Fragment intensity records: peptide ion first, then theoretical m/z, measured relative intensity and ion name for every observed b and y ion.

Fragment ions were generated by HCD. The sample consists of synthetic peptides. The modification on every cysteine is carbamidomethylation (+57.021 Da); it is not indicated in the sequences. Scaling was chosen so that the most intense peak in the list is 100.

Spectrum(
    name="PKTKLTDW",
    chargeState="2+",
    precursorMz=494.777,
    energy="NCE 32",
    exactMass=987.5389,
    msms=[(205.097,71.00,"y(1)"),(226.155,49.00,"b(2)"),(320.124,41.99,"y(2)"),(327.203,10.00,"b(3)"),(392.732,16.00,"b(7)++"),(446.250,18.01,"y(7)++"),(534.256,10.00,"y(4)"),(568.382,11.00,"b(5)"),(662.351,22.00,"y(5)"),(669.429,16.00,"b(6)"),(763.398,100.00,"y(6)"),(784.456,37.01,"b(7)"),(891.493,68.02,"y(7)")]
)

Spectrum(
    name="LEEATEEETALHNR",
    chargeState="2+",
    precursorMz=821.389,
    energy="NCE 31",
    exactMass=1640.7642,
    msms=[(175.119,14.00,"y(1)"),(243.134,100.00,"b(2)"),(289.162,35.01,"y(2)"),(372.177,52.98,"b(3)"),(426.221,62.99,"y(3)"),(443.214,20.00,"b(4)"),(485.241,3.00,"y(8)++"),(539.305,37.01,"y(4)"),(544.261,8.00,"b(5)"),(549.762,5.00,"y(9)++"),(600.286,18.99,"y(10)++"),(610.342,35.01,"y(5)"),(635.805,24.00,"y(11)++"),(673.304,9.00,"b(6)"),(700.326,32.01,"y(12)++"),(711.390,54.00,"y(6)"),(764.847,16.00,"y(13)++"),(802.346,4.00,"b(7)"),(840.432,52.00,"y(7)"),(931.389,2.00,"b(8)"),(969.475,70.02,"y(8)"),(1032.437,1.00,"b(9)"),(1098.517,58.01,"y(9)"),(1103.474,1.00,"b(10)"),(1199.565,70.02,"y(10)"),(1216.558,1.00,"b(11)"),(1270.602,35.01,"y(11)"),(1353.617,2.00,"b(12)"),(1399.645,30.00,"y(12)"),(1467.660,2.00,"b(13)"),(1528.687,2.00,"y(13)")]
)

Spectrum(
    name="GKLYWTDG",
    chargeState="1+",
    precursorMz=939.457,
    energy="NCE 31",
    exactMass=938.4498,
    msms=[(186.124,62.01,"b(2)"),(191.066,5.00,"y(2)"),(292.114,22.00,"y(3)"),(299.208,50.00,"b(3)"),(462.271,100.00,"b(4)"),(478.193,36.01,"y(4)"),(641.257,12.00,"y(5)"),(648.350,60.01,"b(5)"),(749.398,28.00,"b(6)"),(864.425,25.00,"b(7)"),(882.436,4.00,"y(7)")]
)

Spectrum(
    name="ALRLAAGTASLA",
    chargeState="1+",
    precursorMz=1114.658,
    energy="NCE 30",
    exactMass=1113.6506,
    msms=[(185.128,8.00,"b(2)"),(341.230,10.00,"b(3)"),(454.314,10.00,"b(4)"),(525.351,9.00,"b(5)"),(596.388,8.00,"b(6)"),(653.409,9.00,"b(7)"),(754.457,9.00,"b(8)"),(912.526,13.00,"b(10)"),(1025.610,37.01,"b(11)"),(1043.621,100.00,"y(11)")]
)

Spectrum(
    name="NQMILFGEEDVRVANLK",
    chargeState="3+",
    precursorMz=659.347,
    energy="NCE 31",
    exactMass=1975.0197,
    msms=[(147.113,11.00,"y(1)"),(243.109,74.02,"b(2)"),(260.197,6.00,"y(2)"),(374.149,39.99,"b(3)"),(374.240,8.00,"y(3)"),(400.261,12.00,"y(7)++"),(445.277,2.00,"y(4)"),(457.775,2.00,"y(8)++"),(487.233,9.00,"b(4)"),(522.296,2.00,"y(9)++"),(544.345,2.00,"y(5)"),(586.817,5.00,"y(10)++"),(600.317,1.00,"b(5)"),(615.328,52.98,"y(11)++"),(688.862,87.01,"y(12)++"),(700.446,5.00,"y(6)"),(745.404,100.00,"y(13)++"),(799.515,14.00,"y(7)"),(801.946,50.00,"y(14)++"),(867.466,45.00,"y(15)++"),(914.542,5.00,"y(8)"),(1043.584,11.00,"y(9)"),(1172.627,5.00,"y(10)"),(1229.648,22.00,"y(11)"),(1376.717,11.00,"y(12)"),(1489.801,2.00,"y(13)")]
)

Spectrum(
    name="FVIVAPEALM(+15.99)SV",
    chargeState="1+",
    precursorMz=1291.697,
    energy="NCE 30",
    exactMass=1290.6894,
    msms=[(247.144,30.00,"b(2)"),(352.154,13.00,"y(3)"),(360.228,38.99,"b(3)"),(459.297,17.00,"b(4)"),(465.238,5.00,"y(4)"),(530.334,12.00,"b(5)"),(536.275,4.00,"y(5)"),(756.429,5.00,"b(7)"),(762.370,100.00,"y(7)"),(827.466,11.00,"b(8)"),(833.407,20.00,"y(8)")]
)

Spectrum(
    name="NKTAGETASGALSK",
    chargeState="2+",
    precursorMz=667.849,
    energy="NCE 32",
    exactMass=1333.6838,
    msms=[(147.113,7.00,"y(1)"),(234.145,21.00,"y(2)"),(243.145,45.00,"b(2)"),(344.193,22.00,"b(3)"),(347.229,9.00,"y(3)"),(415.230,9.00,"b(4)"),(418.266,4.00,"y(4)"),(472.251,2.00,"b(5)"),(475.287,9.00,"y(5)"),(494.738,1.00,"b(11)++"),(562.320,15.00,"y(6)"),(601.294,4.00,"b(6)"),(610.828,20.00,"y(13)++"),(633.357,11.00,"y(7)"),(702.342,2.00,"b(7)"),(734.404,20.00,"y(8)"),(773.379,2.00,"b(8)"),(863.447,9.00,"y(9)"),(917.432,2.00,"b(10)"),(920.468,47.00,"y(10)"),(988.469,7.00,"b(11)"),(991.505,68.99,"y(11)"),(1092.553,100.00,"y(12)"),(1101.553,6.00,"b(12)"),(1188.585,3.00,"b(13)")]
)

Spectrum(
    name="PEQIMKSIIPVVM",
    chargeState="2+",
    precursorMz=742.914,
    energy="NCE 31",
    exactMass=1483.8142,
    msms=[(150.058,6.00,"y(1)"),(227.103,5.00,"b(2)"),(249.127,31.01,"y(2)"),(348.195,1.00,"y(3)"),(355.161,11.00,"b(3)"),(445.248,100.00,"y(4)"),(468.245,7.00,"b(4)"),(558.332,8.00,"y(5)"),(569.320,7.00,"b(10)++"),(599.286,6.00,"b(5)"),(618.855,6.00,"b(11)++"),(668.389,2.00,"b(12)++"),(727.381,3.00,"b(6)"),(814.413,2.00,"b(7)"),(927.497,5.00,"b(8)"),(1040.581,18.01,"b(9)"),(1236.702,6.00,"b(11)")]
)

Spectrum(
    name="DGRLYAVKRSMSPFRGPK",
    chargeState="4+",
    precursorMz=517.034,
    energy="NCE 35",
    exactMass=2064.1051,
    msms=[(147.113,88.87,"y(1)"),(329.157,22.22,"b(3)"),(351.208,55.57,"y(6)++"),(442.241,33.33,"b(4)"),(455.575,11.11,"b(12)+++"),(457.288,11.11,"y(4)"),(487.610,11.11,"y(13)+++"),(487.926,22.22,"b(13)+++"),(541.964,11.11,"y(14)+++"),(573.823,11.11,"b(10)++"),(579.659,11.11,"y(15)+++"),(581.811,22.22,"y(10)++"),(588.982,33.33,"b(15)+++"),(604.357,33.33,"y(5)"),(605.304,33.33,"b(5)"),(607.990,100.00,"b(16)+++"),(639.343,11.11,"b(11)++"),(640.340,22.22,"b(17)+++"),(645.859,55.57,"y(11)++"),(676.341,55.57,"b(6)"),(682.859,22.22,"b(12)++"),(695.393,33.33,"y(12)++"),(701.409,55.57,"y(6)"),(730.911,33.33,"y(13)++")]
)

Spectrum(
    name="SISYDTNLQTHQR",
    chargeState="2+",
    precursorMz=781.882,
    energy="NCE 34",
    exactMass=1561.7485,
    msms=[(175.119,17.00,"y(1)"),(201.123,25.00,"b(2)"),(288.155,11.00,"b(3)"),(303.178,14.00,"y(2)"),(440.236,18.01,"y(3)"),(499.262,6.00,"y(8)++"),(541.284,21.00,"y(4)"),(556.776,4.00,"y(9)++"),(669.343,20.00,"y(5)"),(681.823,9.00,"y(11)++"),(782.427,100.00,"y(6)"),(894.420,4.00,"b(8)"),(896.470,18.01,"y(7)"),(997.517,25.00,"y(8)"),(1112.544,29.00,"y(9)"),(1275.608,10.00,"y(10)"),(1362.640,33.01,"y(11)")]
)

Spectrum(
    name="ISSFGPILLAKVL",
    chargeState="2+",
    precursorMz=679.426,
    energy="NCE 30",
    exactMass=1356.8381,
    msms=[(132.102,60.01,"y(1)"),(201.123,100.00,"b(2)"),(231.170,38.99,"y(2)"),(288.155,15.00,"b(3)"),(359.265,71.00,"y(3)"),(430.302,48.00,"y(4)"),(433.807,37.99,"y(8)++"),(492.245,16.00,"b(5)"),(543.386,42.99,"y(5)"),(656.471,45.00,"y(6)"),(702.382,17.00,"b(7)"),(815.466,22.00,"b(8)"),(866.607,60.99,"y(8)"),(923.629,91.02,"y(9)"),(928.550,16.00,"b(9)"),(999.587,13.00,"b(10)"),(1070.697,31.01,"y(10)"),(1157.729,52.98,"y(11)"),(1244.761,72.02,"y(12)")]
)

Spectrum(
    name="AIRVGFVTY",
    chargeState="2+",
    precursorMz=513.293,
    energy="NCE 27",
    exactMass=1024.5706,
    msms=[(182.081,56.01,"y(1)"),(185.128,1.00,"b(2)"),(283.129,70.02,"y(2)"),(322.698,1.00,"b(6)++"),(341.230,5.00,"b(3)"),(372.232,2.00,"b(7)++"),(382.197,2.00,"y(3)"),(422.756,20.00,"b(8)++"),(440.298,2.00,"b(4)"),(497.319,3.00,"b(5)"),(644.388,25.00,"b(6)"),(743.456,100.00,"b(7)"),(841.457,5.00,"y(7)"),(844.504,64.01,"b(8)")]
)

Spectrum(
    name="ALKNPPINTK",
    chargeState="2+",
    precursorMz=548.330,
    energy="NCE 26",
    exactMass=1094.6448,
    msms=[(147.113,4.00,"y(1)"),(185.128,5.00,"b(2)"),(248.160,4.00,"y(2)"),(313.223,10.00,"b(3)"),(362.203,5.00,"y(3)"),(427.266,42.99,"b(4)"),(456.269,52.98,"y(8)++"),(475.277,2.00,"b(9)++"),(512.811,6.00,"y(9)++"),(572.340,8.00,"y(5)"),(669.393,100.00,"y(6)"),(734.456,2.00,"b(7)"),(783.436,60.01,"y(7)"),(848.499,2.00,"b(8)"),(911.531,11.00,"y(8)"),(949.547,1.00,"b(9)")]
)